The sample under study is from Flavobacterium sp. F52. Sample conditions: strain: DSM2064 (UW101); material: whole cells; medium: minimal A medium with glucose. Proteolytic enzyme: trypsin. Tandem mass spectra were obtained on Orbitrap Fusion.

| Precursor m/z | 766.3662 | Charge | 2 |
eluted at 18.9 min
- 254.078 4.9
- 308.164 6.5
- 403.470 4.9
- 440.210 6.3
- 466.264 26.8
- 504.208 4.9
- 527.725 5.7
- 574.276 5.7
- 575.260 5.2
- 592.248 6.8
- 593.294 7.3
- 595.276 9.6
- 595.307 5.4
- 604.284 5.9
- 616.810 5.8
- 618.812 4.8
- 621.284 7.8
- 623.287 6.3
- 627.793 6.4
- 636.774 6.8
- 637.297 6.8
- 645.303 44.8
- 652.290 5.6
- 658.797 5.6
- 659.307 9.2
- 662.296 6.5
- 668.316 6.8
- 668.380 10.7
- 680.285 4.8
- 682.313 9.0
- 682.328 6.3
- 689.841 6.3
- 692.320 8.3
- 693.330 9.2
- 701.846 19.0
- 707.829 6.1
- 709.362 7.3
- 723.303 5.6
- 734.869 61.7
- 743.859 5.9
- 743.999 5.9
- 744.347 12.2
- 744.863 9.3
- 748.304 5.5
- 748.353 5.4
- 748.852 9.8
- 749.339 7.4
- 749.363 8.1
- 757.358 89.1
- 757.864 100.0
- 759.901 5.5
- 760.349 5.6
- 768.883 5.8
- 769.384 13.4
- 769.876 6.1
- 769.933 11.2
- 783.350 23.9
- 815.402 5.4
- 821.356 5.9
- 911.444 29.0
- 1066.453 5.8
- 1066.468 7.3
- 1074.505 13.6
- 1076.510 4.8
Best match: ELTNYKDSDFTAK
Conf.: near certain
Close rivals: none close
Mods: none | Formula: C67H102N16O25 | Calculated monoisotopic mass: 1530.7202 Da | Error: -1.5 ppm | Cleavages seen: 7 of 12 | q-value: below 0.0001 | Residues the ladder does not order: T3-N4, S8-D9, F10-K13
Fragment matches:
  440.210 b4-H2O
  466.264 y4
  593.294 a5
  621.284 b5
  645.303 y11²⁺
  668.316 y6
  693.330 y12-NH3²⁺
  701.846 y12²⁺
  757.358 prec-H2O²⁺
  757.864 prec-H2O²⁺ iso1
  783.350 y7
  911.444 y8
  1066.468 b9
  1074.505 y9